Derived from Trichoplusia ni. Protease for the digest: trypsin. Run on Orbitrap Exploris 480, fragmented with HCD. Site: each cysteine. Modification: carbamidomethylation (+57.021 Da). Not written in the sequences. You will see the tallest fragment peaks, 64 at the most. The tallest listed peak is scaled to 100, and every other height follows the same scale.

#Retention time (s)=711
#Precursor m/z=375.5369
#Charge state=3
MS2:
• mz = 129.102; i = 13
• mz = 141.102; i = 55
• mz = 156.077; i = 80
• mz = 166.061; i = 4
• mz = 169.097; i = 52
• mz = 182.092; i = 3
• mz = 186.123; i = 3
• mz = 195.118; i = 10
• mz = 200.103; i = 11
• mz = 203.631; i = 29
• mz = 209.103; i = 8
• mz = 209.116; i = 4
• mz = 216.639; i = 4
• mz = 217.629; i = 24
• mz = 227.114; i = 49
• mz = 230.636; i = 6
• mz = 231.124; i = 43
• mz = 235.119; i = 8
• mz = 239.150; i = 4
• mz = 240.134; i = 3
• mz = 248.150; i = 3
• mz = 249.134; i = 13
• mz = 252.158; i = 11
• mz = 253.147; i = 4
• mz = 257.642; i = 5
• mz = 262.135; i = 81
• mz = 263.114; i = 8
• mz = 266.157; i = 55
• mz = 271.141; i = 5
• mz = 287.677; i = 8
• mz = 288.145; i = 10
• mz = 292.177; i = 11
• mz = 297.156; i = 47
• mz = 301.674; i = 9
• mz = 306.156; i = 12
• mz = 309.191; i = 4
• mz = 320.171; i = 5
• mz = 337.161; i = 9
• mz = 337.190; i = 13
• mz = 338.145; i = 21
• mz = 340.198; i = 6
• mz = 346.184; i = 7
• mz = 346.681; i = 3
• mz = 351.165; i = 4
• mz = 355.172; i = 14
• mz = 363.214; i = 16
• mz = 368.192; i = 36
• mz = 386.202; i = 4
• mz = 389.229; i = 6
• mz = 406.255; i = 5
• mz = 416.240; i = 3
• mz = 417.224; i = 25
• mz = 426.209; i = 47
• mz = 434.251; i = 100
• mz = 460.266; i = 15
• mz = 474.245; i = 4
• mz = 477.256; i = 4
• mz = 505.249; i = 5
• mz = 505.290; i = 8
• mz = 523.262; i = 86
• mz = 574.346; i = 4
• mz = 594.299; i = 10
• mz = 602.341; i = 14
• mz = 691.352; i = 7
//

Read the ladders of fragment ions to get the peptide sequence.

From precursor m/z 375.5369 and charge 3+, the neutral mass comes to 1123.589 Da.

We read the y series from the C-terminus, starting from water plus a proton (19.018):
y1 156.077: +137.059 = H
y2 227.114: +71.037 = A
y3 355.172: +128.058 = Q
y4 426.209: +71.037 = A
y5 523.262: +97.053 = P
y6 594.299: +71.037 = A
y7 691.352: +97.053 = P
Interval from the last y ion to the full peptide (MH+): 433.24 = an open gap

Beginning at a proton (1.007), read the b ions from the N-terminus:
b? 363.214: +362.207 = an open gap
b? 434.251: +71.037 = A
b? 602.341: +168.090 = perhaps A + P (order unknown)

Combined: [362.207 Da]APAPAQAH. These steps give only the mass of each gap.

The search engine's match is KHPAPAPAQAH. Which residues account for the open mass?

362.207: KHP, 362.207 by calculation
The peptide's calculated mass is 1123.589 Da.

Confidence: 99%
Fragment ions: b4 = 434.25 | y5 = 523.26 | y5++ = 262.14 | y1 = 156.08 | PA-CO internal = 141.10 | PA internal = 169.10 | y2 = 227.11 | y4 = 426.21 | PAQ internal = 297.16 | APAQ internal = 368.19 | b4-NH3 = 417.22 | b4++ = 217.63 | y3-NH3 = 338.15 | b3 = 363.21 | y3 = 355.17 | b6 = 602.34 | b2-NH3 = 249.13 | HPA internal = 306.16 | AQ internal = 200.10 | y6 = 594.30 | b6++ = 301.67 | y3-H2O = 337.16 | HP internal = 235.12 | y2-H2O = 209.10 | y7++ = 346.18 | y7 = 691.35 | a4 = 406.26 | AQA internal = 271.14 | b5-NH3++ = 257.64 | b4-NH3++ = 209.12 | a6 = 574.35 | b2-H2O = 248.15 | b4-H2O = 416.24 | APA internal = 240.13